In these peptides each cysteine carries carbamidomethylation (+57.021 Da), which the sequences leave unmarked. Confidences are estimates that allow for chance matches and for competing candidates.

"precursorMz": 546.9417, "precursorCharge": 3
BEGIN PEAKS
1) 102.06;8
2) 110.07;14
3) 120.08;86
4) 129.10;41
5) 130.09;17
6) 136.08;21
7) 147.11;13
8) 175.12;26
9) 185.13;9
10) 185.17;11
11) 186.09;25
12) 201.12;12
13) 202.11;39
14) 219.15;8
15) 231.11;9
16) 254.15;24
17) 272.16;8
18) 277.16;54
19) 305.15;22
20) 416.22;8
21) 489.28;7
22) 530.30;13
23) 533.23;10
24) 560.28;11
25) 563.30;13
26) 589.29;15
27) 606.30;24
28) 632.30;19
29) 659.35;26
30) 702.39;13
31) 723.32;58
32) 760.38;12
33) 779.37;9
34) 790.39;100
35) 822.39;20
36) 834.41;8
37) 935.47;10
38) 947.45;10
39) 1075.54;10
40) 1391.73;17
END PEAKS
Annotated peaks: 120.08 -> immonium F, 175.12 -> y1, 254.15 -> internal-IAS-H2O, 632.30 -> y5, 589.29 -> b5, 533.23 -> y4, 779.37 -> y6, 272.16 -> internal-IAS, 102.06 -> immonium E
Candidates, best first:
- RETTTIASFVDNER	probable
PTMs: none; Calculated monoisotopic mass: 1637.8009 Da; Matched intensity: 24%; Cleavages seen: 5 of 13; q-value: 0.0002; Species: Trypanosoma brucei; Measured neutral mass: 1637.803 Da

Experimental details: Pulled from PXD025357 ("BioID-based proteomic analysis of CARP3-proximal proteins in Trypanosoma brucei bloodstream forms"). Taxon: Trypanosoma brucei. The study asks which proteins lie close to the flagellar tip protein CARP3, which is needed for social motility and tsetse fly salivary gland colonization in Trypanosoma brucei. Experimental condition: material: cells; time: bloodstream form. Protein cleavage by trypsin. MS used: Q Exactive. Note that fragments of known charge are reported as if singly charged.